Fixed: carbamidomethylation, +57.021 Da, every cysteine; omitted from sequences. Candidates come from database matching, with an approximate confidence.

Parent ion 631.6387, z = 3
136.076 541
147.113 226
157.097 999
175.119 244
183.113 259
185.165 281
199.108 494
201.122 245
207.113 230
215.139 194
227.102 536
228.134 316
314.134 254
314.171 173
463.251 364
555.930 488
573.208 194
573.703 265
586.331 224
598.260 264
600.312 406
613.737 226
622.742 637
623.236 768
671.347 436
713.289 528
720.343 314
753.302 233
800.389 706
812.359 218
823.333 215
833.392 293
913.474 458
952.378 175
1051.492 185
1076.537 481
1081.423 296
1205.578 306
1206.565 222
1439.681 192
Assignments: 147.113 is y1, 463.251 is y5, 600.312 is y6, 671.347 is y7, 800.389 is y8, 913.474 is y9, 1076.537 is y10, 1205.578 is y11, 1439.681 is y13, 720.343 is y13(2+), 833.392 is y15(2+), 555.930 is y15(3+), 157.097 is b2, 228.134 is b3, 199.108 is internal PE-CO, 227.102 is internal PE, 314.134 is internal PES, 314.171 is internal IEA, 136.076 is imm. Y
Putative peptide: GVAPESFEYIEAHGTGTK, almost certain, 99%
PTMs: none | Theoretical neutral mass: 1891.8952 Da | Share of listed intensity explained: 57% | Protein match: Fatty acid synthase (FASN, P49327) | Organism: Homo sapiens | Cleavage: one end was not made by the enzyme | Stretches of unproven order: G1-V2, P4-E5, S6-F7, G14-T17

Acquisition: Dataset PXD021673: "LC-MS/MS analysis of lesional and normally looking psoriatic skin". The specimen is from Homo sapiens. Sample conditions: material: healthy skin; clinical group: healthy volunteer. The digest was prepared with trypsin. Fragmentation by HCD; spectra measured on Q Exactive.